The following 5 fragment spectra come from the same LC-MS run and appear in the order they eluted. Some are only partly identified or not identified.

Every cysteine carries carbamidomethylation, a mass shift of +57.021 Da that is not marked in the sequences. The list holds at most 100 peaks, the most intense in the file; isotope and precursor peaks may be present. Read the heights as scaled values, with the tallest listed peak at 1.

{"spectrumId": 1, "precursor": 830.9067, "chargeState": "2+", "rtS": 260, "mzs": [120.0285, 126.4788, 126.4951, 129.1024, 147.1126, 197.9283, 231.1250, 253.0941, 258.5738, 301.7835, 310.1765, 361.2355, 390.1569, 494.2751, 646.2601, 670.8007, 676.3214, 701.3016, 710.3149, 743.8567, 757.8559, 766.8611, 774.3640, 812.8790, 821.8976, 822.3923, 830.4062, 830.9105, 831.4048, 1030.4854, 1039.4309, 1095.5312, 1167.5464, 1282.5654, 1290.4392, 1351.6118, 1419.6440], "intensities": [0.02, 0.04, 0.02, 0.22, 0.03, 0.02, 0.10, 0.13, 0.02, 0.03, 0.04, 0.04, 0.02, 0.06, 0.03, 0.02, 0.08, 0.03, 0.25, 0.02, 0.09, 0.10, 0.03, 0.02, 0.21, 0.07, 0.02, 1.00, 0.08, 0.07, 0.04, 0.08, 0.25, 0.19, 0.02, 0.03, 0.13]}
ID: IKHDHAELEQQYK and a sodium ion in place of a proton (+21.982 Da), position not fixed by the fragments, probability 90%
What each peak is: y1-H2O = 129.1024, y1 = 147.1126, int HD = 253.0941, y2 = 310.1765, b3-H2O = 361.2355, b4 = 494.2751, b11 2+ = 676.3214, y11-H2O 2+ = 701.3016, y11 2+ = 710.3149, b12 2+ = 757.8559, y12 2+ = 774.3640, parent-H2O 2+ = 821.8976, parent-H2O 2+ isotope = 822.3923, parent 2+ = 830.9105, parent 2+ isotope = 831.4048, y8 = 1030.4854, b9 = 1095.5312, y9 = 1167.5464, y10 = 1282.5654, y11 = 1419.6440

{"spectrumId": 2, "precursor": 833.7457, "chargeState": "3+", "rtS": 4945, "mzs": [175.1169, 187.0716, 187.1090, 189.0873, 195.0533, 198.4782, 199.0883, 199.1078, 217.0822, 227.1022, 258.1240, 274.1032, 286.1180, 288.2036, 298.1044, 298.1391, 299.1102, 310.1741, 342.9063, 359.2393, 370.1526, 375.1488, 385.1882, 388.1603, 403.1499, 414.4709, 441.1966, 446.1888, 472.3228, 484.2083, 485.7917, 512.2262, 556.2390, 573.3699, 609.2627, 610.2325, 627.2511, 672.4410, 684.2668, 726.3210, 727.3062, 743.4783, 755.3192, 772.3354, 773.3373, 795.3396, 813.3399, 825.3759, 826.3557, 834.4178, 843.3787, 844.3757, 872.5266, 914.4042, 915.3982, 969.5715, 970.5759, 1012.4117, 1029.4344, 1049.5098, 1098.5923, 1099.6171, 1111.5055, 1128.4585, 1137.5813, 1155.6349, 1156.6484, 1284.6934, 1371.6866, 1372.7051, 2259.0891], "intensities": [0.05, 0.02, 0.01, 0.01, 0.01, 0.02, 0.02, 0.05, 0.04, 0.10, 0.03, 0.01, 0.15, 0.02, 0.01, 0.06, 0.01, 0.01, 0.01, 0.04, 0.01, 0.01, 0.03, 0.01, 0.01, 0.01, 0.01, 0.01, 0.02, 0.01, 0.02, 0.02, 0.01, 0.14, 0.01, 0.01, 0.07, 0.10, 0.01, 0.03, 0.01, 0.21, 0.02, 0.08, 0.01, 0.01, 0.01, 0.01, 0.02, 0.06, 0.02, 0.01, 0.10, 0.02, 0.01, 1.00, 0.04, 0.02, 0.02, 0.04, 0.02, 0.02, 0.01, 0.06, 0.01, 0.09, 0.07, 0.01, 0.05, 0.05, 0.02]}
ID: [Formyl]-SWVWNAAADVSEGEPEAVTLAIR, probability 55% / S[Formyl]WVWNAAADVSEGEPEAVTLAIR, probability 25%
The peaks do not settle the modification site.
What each peak is for the leading candidate: y1 = 175.1169, int AD = 187.0716, int VS = 187.1090, int SE-CO = 189.0873, int EP-CO = 199.1078, int SE = 217.0822, int EP = 227.1022, int SEG = 274.1032, y2 = 288.2036, int PEA = 298.1391, y3 = 359.2393, y4 = 472.3228, y5 = 573.3699, y6 = 672.4410, b5-NH3 = 684.2668, y7 = 743.4783, b6-NH3 = 755.3192, b6 = 772.3354, b6 isotope = 773.3373, b7-H2O = 825.3759, b7-NH3 = 826.3557, b7 = 843.3787, b7 isotope = 844.3757, y8 = 872.5266, b8 = 914.4042, y9 = 969.5715, y9 isotope = 970.5759, b9-NH3 = 1012.4117, b9 = 1029.4344, y10 = 1098.5923, b10-NH3 = 1111.5055, y11 = 1155.6349, y11 isotope = 1156.6484, y12 = 1284.6934, y13 = 1371.6866

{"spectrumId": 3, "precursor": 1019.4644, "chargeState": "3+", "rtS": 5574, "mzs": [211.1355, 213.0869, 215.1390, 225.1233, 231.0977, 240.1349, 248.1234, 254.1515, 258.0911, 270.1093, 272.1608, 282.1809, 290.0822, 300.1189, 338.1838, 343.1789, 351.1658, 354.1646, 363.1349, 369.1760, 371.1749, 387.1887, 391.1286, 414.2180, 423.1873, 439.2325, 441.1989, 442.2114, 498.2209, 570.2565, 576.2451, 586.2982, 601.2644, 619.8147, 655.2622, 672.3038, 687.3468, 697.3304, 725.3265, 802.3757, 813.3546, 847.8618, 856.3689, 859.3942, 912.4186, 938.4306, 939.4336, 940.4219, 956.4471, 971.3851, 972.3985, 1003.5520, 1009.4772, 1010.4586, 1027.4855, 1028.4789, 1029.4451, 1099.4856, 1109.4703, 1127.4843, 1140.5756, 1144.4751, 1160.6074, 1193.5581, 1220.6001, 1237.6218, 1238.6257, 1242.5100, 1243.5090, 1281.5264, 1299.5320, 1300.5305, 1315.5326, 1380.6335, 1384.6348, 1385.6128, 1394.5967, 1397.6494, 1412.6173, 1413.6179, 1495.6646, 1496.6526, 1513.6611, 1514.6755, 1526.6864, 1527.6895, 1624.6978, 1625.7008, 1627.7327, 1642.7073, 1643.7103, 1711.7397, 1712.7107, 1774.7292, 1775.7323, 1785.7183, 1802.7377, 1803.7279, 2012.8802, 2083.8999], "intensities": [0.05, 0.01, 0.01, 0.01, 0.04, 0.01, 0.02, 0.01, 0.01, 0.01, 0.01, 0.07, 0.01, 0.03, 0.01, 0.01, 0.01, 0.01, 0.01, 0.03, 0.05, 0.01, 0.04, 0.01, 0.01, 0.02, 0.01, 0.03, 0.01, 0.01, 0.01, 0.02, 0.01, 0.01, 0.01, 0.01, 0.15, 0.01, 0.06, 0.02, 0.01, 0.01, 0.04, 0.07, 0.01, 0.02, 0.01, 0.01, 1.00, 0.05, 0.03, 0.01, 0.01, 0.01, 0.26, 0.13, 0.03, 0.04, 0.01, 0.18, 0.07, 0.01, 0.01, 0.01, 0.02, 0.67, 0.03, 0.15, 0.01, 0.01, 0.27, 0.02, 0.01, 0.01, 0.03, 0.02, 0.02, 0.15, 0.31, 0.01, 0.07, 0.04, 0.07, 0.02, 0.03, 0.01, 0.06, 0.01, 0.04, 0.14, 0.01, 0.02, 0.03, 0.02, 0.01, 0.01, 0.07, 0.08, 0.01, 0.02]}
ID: QLESFHMDGVN[Deamidated]GITECPIAPGDTFTYR, probability 95%
What each peak is: int TE-H2O = 213.0869, int IT = 215.1390, b2-NH3 = 225.1233, int TE = 231.0977, int GIT-H2O = 254.1515, int CP = 258.0911, int PGD = 270.1093, int GIT = 272.1608, int PIA = 282.1809, int EC = 290.0822, y2 = 338.1838, b3-NH3 = 354.1646, int CPI = 371.1749, int N[Deamidated]GIT = 387.1887, int TEC = 391.1286, y3 = 439.2325, b4-NH3 = 441.1989, int CPIA = 442.2114, y4 = 586.2982, y5 = 687.3468, b6-NH3 = 725.3265, y6 = 802.3757, b7-NH3 = 856.3689, y7 = 859.3942, y8-H2O = 938.4306, y8-H2O isotope = 939.4336, y8 = 956.4471, b8-NH3 = 971.3851, y9-H2O = 1009.4772, y9-NH3 = 1010.4586, y9 = 1027.4855, b20 2+ = 1099.4856, b10-NH3 = 1127.4843, y10 = 1140.5756, y11-NH3 = 1220.6001, y11 = 1237.6218, y11 isotope = 1238.6257, b11-NH3 = 1242.5100, b11-NH3 isotope = 1243.5090, b12-NH3 = 1299.5320, b12-NH3 isotope = 1300.5305, y12-NH3 = 1380.6335, y12 = 1397.6494, b13-NH3 = 1412.6173, b13-NH3 isotope = 1413.6179, b14-NH3 = 1513.6611, b14-NH3 isotope = 1514.6755, y13 = 1526.6864, y13 isotope = 1527.6895, y14 = 1627.7327, b15-NH3 = 1642.7073, b15-NH3 isotope = 1643.7103, b16-NH3 = 1802.7377, b16-NH3 isotope = 1803.7279, b18-NH3 = 2012.8802, b19-NH3 = 2083.8999

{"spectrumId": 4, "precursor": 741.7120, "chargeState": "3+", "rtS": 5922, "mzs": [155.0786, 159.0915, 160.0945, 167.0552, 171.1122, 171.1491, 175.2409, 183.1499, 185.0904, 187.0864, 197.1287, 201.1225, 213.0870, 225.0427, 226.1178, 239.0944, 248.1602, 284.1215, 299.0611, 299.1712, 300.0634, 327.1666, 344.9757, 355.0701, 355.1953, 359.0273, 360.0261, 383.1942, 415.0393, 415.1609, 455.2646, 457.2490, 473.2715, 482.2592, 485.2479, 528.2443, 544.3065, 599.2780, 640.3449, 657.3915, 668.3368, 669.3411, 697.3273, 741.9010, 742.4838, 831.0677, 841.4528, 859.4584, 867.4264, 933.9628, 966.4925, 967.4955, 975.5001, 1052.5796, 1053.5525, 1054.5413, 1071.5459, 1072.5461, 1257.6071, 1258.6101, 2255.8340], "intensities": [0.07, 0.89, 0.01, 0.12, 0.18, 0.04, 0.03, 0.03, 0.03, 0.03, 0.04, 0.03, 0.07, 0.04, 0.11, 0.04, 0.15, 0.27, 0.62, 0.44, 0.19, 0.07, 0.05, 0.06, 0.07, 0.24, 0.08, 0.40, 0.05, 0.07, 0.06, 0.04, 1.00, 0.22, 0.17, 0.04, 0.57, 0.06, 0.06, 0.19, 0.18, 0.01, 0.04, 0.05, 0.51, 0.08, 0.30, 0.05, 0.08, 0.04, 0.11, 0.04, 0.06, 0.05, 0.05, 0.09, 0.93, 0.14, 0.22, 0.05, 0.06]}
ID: GLQWPGEVVWPDW[Oxidation]IAPQTK, probability 75%
What each peak is: imm(W) = 159.0915, imm(W) isotope = 160.0945, b2 = 171.1122, int PD-CO = 185.0904, int PD = 213.0870, int PQ = 226.1178, y2 = 248.1602, int PGE = 284.1215, b3 = 299.1712, int PQT = 327.1666, int PGEV = 383.1942, int PDW[Oxidation] = 415.1609, y4-H2O = 455.2646, y4 = 473.2715, int PGEVV = 482.2592, b4 = 485.2479, int PDW[Oxidation]I = 528.2443, y5 = 544.3065, int PDW[Oxidation]IA = 599.2780, y6 = 657.3915, int PGEVVW = 668.3368, int PGEVVW isotope = 669.3411, y7-H2O = 841.4528, y7 = 859.4584, b8 = 867.4264, b9 = 966.4925, b9 isotope = 967.4955, y9-H2O = 1053.5525, y9 = 1071.5459, y9 isotope = 1072.5461, y10 = 1257.6071, y10 isotope = 1258.6101

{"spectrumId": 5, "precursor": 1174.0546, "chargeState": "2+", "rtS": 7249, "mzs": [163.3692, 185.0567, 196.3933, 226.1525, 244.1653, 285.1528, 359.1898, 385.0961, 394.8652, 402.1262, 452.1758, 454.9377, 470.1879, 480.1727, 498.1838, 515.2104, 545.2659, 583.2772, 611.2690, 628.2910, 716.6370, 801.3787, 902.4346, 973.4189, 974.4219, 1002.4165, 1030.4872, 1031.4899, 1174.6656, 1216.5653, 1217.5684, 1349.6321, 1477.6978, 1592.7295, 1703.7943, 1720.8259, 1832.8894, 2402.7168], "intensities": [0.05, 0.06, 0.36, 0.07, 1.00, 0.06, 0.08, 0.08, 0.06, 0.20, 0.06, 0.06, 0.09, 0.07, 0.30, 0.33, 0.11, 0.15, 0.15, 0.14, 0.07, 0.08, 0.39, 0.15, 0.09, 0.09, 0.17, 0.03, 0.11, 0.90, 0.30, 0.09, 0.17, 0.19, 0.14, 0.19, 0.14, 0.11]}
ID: NDGN[Deamidated]LLQDFIWQTQQWDPK, probability 60% / N[Deamidated]DGNLLQDFIWQTQQWDPK, probability 30%
The peaks do not settle the modification site.
What each peak is for the leading candidate: y2-H2O = 226.1525, y2 = 244.1653, y3 = 359.1898, b4-NH3 = 385.0961, b4 = 402.1262, b5-NH3 = 498.1838, b5 = 515.2104, y4 = 545.2659, b6-NH3 = 611.2690, b6 = 628.2910, y6 = 801.3787, y7 = 902.4346, y8 = 1030.4872, y8 isotope = 1031.4899, y9 = 1216.5653, y9 isotope = 1217.5684, y14 = 1832.8894

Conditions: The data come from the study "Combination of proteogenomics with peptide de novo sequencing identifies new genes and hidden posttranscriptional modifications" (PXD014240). The analysed material came from Sordaria macrospora. Proteogenomics study refining the genome annotation of the model fungus Sordaria macrospora by combining database searches, six-frame translation and de novo peptide sequencing. Wild-type mycelium was grown in different media (BMM, CM, SWG) and for different times (2 to 7 days) to cover developmental and physiological states, including detection of A-to-I RNA editing events. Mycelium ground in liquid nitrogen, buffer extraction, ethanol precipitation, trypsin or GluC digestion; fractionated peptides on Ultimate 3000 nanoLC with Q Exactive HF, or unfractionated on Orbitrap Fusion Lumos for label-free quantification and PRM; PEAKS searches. Conditions of this sample: strain: R19027 (wild type); genotype: wild type; genome: PRJNA391581; material: mycelium; time: 7 days; medium: BMM liquid medium; method: trypsin digestion, pH 8. The digestion used trypsin.